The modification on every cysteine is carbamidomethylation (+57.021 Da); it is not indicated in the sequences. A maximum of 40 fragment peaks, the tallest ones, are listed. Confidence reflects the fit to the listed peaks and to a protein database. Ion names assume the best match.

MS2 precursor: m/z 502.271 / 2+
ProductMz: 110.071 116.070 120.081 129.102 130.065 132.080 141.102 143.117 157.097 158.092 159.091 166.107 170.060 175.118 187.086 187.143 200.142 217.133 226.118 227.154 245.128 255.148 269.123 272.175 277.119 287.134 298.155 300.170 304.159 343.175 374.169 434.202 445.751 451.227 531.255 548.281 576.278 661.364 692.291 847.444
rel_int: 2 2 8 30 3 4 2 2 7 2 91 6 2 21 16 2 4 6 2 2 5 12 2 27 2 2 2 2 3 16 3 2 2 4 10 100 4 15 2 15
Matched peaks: 175.118 [y1]; 304.159 [y2]; 451.227 [y3]; 548.281 [y4]; 661.364 [y5]; 847.444 [y6]; 157.097 [b2]; 343.175 [b3]; 158.092 [y1-NH3]; 287.134 [y2-NH3]; 434.202 [y3-NH3]; 531.255 [y4-NH3]; 129.102 [a2]; 217.133 [int(PF-CO)]; 245.128 [int(PF)]; 272.175 [int(WI-CO)]; 277.119 [int(FE)]; 300.170 [int(WI)]; 374.169 [int(PFE)]; 120.081 [imm(F)]; 159.091 [imm(W)]
Top candidate: GVWIPFER, probability 0.99
Molecular formula: C49H70N12O11 | Theoretical neutral mass: 1002.5287 Da | Intensity explained: 84% | Bonds covered: 6 of 7 | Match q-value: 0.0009 | Precursor neutral mass: 1002.527 Da

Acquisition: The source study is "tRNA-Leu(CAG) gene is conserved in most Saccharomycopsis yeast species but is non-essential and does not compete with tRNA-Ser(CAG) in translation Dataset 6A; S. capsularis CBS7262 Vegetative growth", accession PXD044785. Derived from Saccharomycopsis capsularis. Sample conditions: strain: CBS7262; material: cells; time: vegetative growth, 3 days; medium: YPD agar. Digestion of the proteins employed trypsin. Acquisition instrument: Q Exactive. The peak lists were processed by MaxQuant, which moves fragments of known charge to their 1+ m/z.